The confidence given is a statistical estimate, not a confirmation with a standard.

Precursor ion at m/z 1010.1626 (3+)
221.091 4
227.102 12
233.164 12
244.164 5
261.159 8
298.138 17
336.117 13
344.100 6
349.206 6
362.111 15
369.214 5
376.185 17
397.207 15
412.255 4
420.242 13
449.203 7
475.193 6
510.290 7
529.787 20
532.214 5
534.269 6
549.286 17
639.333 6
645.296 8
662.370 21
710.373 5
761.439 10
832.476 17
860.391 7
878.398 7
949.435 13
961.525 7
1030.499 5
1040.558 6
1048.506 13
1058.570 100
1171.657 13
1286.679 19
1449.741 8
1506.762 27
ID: FLDWTSQAVC(cam)SNIGYDLPEAVIEATTK
P(correct): 99%
Formula: C135H206N32O45S
Theoretical neutral mass: 3027.4536 Da
Error: +4.1 ppm
Cleavages seen: 17 of 26
Source protein: Uncharacterized protein (PTTT1_LOCUS2848, A0A8J9SDP8)
Residues: 32-58
Neutral mass: 3027.466 Da
Fragment ions: 221.09 internal GY, 227.10 internal PE, 233.16 a2, 261.16 b2, 298.14 internal PEA, 336.12 internal GYD, 344.10 internal C(cam)SN-H2O, 349.21 y3, 362.11 internal C(cam)SN, 376.19 b3, 397.21 internal PEAV, 420.24 y4, 449.20 internal IGYD, 475.19 internal C(cam)SNI, 510.29 internal PEAVI, 529.79 y10++, 549.29 y5, 639.33 internal PEAVIE, 645.30 b5-H2O, 662.37 y6, 761.44 y7, 832.48 y8, 860.39 b7-H2O, 878.40 b7, 949.44 b8, 961.53 y9, 1030.50 b9-H2O, 1040.56 y10-H2O, 1048.51 b9, 1058.57 y10, 1171.66 y11, 1286.68 y12, 1449.74 y13, 1506.76 y14

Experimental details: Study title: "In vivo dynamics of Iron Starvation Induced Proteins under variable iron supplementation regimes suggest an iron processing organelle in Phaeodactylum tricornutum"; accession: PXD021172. The sample under study is from Phaeodactylum tricornutum. The sample: material: cells. The protease here was trypsin. Measured on Q Exactive Plus.